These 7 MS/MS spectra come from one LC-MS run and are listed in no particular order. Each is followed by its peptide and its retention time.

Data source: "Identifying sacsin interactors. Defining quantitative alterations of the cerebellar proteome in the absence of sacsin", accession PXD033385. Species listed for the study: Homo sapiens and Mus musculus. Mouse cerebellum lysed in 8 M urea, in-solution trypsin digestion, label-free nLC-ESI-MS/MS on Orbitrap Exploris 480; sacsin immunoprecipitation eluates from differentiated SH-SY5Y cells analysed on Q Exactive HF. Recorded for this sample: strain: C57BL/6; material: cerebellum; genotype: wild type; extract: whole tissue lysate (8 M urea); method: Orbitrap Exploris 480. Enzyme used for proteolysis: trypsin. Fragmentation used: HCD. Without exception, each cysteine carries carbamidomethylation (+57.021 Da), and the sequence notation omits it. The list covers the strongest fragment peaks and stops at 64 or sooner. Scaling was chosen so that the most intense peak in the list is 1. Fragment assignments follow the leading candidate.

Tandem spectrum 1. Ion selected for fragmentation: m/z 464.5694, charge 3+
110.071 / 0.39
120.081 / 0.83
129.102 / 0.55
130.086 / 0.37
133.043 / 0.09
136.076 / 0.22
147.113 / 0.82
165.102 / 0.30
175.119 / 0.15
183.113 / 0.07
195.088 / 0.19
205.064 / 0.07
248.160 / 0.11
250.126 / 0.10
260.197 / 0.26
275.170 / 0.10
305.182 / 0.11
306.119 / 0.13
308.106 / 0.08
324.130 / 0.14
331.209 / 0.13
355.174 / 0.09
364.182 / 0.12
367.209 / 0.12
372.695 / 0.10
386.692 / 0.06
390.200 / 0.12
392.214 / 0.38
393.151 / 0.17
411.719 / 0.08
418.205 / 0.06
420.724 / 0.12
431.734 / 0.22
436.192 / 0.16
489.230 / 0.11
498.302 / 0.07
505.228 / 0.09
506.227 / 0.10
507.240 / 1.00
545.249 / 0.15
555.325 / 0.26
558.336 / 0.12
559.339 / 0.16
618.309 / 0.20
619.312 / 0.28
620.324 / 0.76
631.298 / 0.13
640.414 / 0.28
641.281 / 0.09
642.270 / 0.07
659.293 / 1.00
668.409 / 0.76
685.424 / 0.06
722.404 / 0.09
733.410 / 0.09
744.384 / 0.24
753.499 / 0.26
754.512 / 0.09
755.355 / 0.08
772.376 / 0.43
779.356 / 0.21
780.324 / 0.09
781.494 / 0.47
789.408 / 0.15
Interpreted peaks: {"y5": 507.24, "b5": 659.29, "y1": 147.11, "y6": 620.32, "y1-H2O": 129.10, "b6": 772.38, "y4": 392.21, "y1-NH3": 130.09, "a6": 744.38, "b4": 545.25, "a5": 631.30, "y7^2": 367.21, "y3": 305.18, "y2": 248.16, "y5-H2O": 489.23, "b5-H2O": 641.28, "imm(C(cam))": 133.04, "y7": 733.41, "b6-NH3": 755.36, "b5-NH3": 642.27, "b6^2": 386.69}
Putative peptide: ERVCNLIDSGTK
Confidence: 0.99
Alternative assignments: none
Looks chimeric with: RIVEGILK (2+), giving y2 260.20, b4 498.30, b5 555.33, b6 668.41, b7 781.49
RT (min): 26.0

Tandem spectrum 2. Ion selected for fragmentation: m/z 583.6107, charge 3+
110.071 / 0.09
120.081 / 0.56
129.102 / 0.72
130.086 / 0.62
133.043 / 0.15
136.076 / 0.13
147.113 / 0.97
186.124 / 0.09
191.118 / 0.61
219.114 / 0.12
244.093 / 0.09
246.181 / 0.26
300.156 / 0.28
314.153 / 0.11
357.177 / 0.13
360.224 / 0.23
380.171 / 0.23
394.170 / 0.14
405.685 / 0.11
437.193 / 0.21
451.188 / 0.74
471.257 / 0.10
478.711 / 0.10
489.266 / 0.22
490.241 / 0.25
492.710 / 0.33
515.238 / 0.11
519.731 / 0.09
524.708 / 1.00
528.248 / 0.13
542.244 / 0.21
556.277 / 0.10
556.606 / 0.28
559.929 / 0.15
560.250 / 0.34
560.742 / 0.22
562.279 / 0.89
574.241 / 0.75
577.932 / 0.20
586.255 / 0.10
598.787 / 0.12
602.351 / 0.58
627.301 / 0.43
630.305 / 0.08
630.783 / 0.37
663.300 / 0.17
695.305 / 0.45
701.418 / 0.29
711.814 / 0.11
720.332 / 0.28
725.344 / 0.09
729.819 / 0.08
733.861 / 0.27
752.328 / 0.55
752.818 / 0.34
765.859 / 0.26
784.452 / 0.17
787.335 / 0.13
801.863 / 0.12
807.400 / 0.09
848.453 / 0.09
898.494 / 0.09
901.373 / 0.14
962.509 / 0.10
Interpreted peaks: {"b8^2": 524.71, "y1": 147.11, "p-CH4SO^3": 562.28, "b9^2": 574.24, "b7^2": 451.19, "y1-H2O": 129.10, "y1-NH3": 130.09, "a2": 191.12, "y5": 602.35, "imm(F)": 120.08, "b12^2": 752.33, "b11^2": 695.31, "b5": 627.30, "b10^2": 630.78, "y6": 701.42, "y12-CH4SO^2": 733.86, "y2": 246.18, "y12^2": 765.86, "b4": 490.24, "y3": 360.22, "y4": 489.27, "p-NH3^3": 577.93, "y7-CH4SO": 784.45, "imm(C(cam))": 133.04, "y13^3": 559.93, "b6^2": 394.17, "b7": 901.37, "b6": 787.34, "internal LEN": 357.18, "b2": 219.11, "b13^2": 801.86, "b5^2": 314.15, "y4-H2O": 471.26, "internal EN": 244.09, "y7": 848.45, "imm(H)": 110.07, "y8-CH4SO": 898.49}
Putative peptide: AFDRHCNM(+15.99)VLENVK
Confidence: 0.99
Alternative assignments: none
RT (min): 24.2

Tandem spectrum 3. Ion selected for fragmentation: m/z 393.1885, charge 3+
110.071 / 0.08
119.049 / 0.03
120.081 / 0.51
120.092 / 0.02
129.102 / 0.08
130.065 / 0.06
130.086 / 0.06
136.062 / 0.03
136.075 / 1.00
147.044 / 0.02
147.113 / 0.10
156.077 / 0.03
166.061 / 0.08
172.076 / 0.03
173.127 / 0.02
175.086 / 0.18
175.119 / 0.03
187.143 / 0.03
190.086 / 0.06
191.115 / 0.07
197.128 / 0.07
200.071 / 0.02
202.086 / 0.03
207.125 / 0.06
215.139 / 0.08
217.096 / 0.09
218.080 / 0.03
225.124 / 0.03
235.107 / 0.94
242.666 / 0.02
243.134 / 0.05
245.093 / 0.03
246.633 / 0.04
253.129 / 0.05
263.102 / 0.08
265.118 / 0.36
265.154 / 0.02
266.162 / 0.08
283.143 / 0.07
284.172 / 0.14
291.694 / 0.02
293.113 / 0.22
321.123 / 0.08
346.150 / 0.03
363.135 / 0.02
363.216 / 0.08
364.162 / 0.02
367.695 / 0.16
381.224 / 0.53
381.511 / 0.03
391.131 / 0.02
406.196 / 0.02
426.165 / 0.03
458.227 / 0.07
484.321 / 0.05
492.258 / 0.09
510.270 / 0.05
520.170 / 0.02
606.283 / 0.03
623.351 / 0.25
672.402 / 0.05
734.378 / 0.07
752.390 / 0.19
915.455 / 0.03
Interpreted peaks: {"imm(Y)": 136.08, "a2": 235.11, "y3": 381.22, "imm(F)": 120.08, "internal YE-CO": 265.12, "y5": 623.35, "internal YE": 293.11, "y6": 752.39, "y6-H2O^2": 367.70, "y2": 284.17, "y1": 147.11, "y4-H2O": 492.26, "b2": 263.10, "imm(H)": 110.07, "y1-H2O": 129.10, "internal EL-CO": 215.14, "y2-H2O": 266.16, "y3-H2O": 363.22, "y6-H2O": 734.38, "y7^2": 458.23, "y3^2": 191.12, "y1-NH3": 130.09, "y4": 510.27, "internal EL": 243.13, "y4-H2O^2": 246.63, "b2-H2O": 245.09, "b3": 426.17, "internal EL-H2O": 225.12, "internal EPH-H2O": 346.15, "y7": 915.46, "internal YEL": 406.20, "internal EPH": 364.16}
Putative peptide: DFYELEPHK
Confidence: 0.99
Alternative assignments: none
RT (min): 36.4

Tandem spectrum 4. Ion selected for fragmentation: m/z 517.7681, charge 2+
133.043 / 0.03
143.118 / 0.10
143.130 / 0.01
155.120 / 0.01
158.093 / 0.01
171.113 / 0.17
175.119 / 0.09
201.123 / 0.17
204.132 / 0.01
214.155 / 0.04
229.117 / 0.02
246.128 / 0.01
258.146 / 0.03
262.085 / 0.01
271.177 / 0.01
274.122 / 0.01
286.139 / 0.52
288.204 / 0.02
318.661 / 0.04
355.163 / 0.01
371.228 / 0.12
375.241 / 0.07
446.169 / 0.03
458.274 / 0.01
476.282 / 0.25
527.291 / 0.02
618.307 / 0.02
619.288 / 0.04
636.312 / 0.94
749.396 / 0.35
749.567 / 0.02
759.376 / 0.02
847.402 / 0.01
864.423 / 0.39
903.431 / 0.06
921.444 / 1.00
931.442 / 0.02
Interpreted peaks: {"y8": 921.44, "y5": 636.31, "b3": 286.14, "y7": 864.42, "y6": 749.40, "y4": 476.28, "b2": 171.11, "internal SL": 201.12, "a2": 143.12, "y1": 175.12, "y8-H2O": 903.43, "y5-NH3": 619.29, "y5^2": 318.66, "imm(C(cam))": 133.04, "internal GDIC": 446.17, "a3": 258.15, "y2": 288.20, "internal DI": 229.12, "y5-H2O": 618.31, "internal CT": 262.09, "internal IC": 274.12, "y7-NH3": 847.40, "y1-NH3": 158.09, "y2-NH3": 271.18, "y4-H2O": 458.27, "internal IC-CO": 246.13}
Putative peptide: LGDICTSLR
Confidence: 0.99
Alternative assignments: none
RT (min): 34.8

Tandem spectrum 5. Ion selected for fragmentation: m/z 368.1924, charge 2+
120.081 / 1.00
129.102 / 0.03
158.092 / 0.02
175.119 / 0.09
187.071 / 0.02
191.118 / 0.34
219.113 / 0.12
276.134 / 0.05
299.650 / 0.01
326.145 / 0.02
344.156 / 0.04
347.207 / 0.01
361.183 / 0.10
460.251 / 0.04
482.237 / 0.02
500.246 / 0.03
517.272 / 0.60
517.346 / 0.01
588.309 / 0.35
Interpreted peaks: {"imm(F)": 120.08, "y5": 517.27, "a2": 191.12, "b2": 219.11, "y3": 361.18, "y1": 175.12, "b3": 276.13, "y4": 460.25, "y3-NH3": 344.16, "y5-NH3": 500.25, "y1-NH3": 158.09, "internal GE": 187.07}
Putative peptide: AFGVGER
Confidence: 0.95
Alternative assignments: none
RT (min): 34.5

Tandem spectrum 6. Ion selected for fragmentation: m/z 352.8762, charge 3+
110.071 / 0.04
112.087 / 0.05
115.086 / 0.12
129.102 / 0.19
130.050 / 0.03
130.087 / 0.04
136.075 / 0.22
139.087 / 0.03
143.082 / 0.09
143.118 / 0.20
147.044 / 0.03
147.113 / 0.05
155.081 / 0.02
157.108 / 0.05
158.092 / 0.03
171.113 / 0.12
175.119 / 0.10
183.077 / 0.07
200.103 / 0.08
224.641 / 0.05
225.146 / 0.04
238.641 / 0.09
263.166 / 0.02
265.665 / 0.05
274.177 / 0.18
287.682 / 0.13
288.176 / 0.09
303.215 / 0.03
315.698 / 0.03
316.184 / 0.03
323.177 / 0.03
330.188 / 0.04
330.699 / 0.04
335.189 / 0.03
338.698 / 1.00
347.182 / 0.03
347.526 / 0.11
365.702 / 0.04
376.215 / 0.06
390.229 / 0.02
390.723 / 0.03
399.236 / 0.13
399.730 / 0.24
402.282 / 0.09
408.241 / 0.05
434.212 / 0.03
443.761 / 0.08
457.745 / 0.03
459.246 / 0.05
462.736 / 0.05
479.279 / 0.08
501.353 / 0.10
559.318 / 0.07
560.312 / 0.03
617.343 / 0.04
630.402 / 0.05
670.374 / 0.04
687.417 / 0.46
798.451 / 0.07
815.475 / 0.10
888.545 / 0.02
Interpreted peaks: {"y6": 687.42, "y7-NH3^2": 399.73, "a2": 143.12, "y1-H2O": 129.10, "y7-H2O^2": 399.24, "b2": 171.11, "y4": 501.35, "y7": 815.48, "y3": 402.28, "y9^2": 479.28, "y8^2": 443.76, "y7-NH3": 798.45, "y1": 147.11, "y5": 630.40, "y7^2": 408.24, "imm(R-NH3)": 112.09, "y1-NH3": 130.09, "y2": 303.22, "y5^2": 315.70}
Putative peptide: VAAQGEVVRK
Confidence: 0.99
Alternative assignments: none
RT (min): 13.1

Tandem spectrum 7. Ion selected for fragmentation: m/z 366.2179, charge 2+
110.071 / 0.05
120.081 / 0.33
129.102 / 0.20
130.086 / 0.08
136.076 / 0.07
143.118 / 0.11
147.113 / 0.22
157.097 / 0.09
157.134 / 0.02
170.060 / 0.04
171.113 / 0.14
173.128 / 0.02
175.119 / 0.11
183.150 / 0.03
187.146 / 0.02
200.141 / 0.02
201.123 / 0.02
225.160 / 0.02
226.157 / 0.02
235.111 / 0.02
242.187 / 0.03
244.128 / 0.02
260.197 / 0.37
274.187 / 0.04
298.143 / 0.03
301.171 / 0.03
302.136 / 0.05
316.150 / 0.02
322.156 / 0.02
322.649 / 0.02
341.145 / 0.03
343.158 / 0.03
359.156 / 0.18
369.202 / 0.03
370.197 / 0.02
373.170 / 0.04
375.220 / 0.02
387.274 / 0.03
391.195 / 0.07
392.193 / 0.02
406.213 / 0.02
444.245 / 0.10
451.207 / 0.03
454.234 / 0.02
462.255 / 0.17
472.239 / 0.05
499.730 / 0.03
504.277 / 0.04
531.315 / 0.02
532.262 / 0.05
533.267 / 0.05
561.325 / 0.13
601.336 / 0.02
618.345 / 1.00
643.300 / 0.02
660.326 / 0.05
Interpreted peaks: {"y6": 618.35, "y2": 260.20, "y1": 147.11, "y1-H2O": 129.10, "internal GVSD": 359.16, "y4": 462.26, "b2": 171.11, "y5": 561.33, "a2": 143.12, "y4-H2O": 444.25, "internal GV": 157.10, "y1-NH3": 130.09, "b5": 472.24, "internal VSD": 302.14, "a3": 242.19, "internal SDI": 316.15, "internal GVS": 244.13, "y3": 375.22, "b5-H2O": 454.23}
Putative peptide: IGVSDIK
Confidence: 0.99
Alternative assignments: none
RT (min): 25.4